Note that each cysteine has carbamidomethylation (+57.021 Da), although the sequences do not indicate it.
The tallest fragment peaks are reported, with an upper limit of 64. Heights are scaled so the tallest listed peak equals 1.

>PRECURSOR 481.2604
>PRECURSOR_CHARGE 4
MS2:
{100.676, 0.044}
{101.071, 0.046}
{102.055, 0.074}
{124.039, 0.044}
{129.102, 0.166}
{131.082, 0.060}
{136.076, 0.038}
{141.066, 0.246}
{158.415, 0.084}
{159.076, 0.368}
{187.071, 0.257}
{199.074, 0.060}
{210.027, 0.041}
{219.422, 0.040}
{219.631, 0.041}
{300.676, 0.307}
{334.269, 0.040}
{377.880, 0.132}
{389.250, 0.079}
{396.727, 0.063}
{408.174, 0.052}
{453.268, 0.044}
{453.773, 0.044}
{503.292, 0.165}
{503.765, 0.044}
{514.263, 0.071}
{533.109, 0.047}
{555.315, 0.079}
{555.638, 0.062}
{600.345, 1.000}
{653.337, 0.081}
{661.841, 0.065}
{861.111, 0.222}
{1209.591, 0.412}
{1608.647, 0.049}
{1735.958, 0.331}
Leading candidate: GEADNGRKGPLNLPNLTR (prob. 90%)
Matched intensity: 64%; Source protein: Phosphopentomutase (deoB, P0A6K8); Protein positions: 41-58; Neutral mass: 1921.012 Da
Annotation:
| m/z | ion |
|---|---|
| 102.06 | imm E |
| 159.08 | a2 |
| 187.07 | b2 |
| 300.68 | y5++ |
| 389.25 | y3 |
| 503.29 | y4 |
| 555.64 | y15+++ |
| 600.35 | y5 |
| 653.34 | b13-NH3++ |
| 661.84 | b13++ |
| 1209.59 | b12 |
| 1735.96 | y16 |

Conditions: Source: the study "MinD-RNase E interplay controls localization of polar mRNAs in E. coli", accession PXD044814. The analysed material came from Escherichia coli. The study asks which proteins localize E. coli mRNAs to the cell poles. Polar transcripts tagged with MS2 binding sites, or an untagged binding-site control, were expressed in a minicell-producing strain. Proteins bound to MS2-GFP were pulled down from purified minicells with anti-GFP and identified by LC-MS/MS. Conditions of this sample: strain: chi1488 (minicell-producing); material: minicells (cell poles); extract: anti-GFP pull-down of MS2-GFP-bound RNA, on-bead tryptic digest. The protease used was trypsin. Recorded on Q Exactive Plus. Fragments with a clear isotope pattern were recalculated as singly charged ions.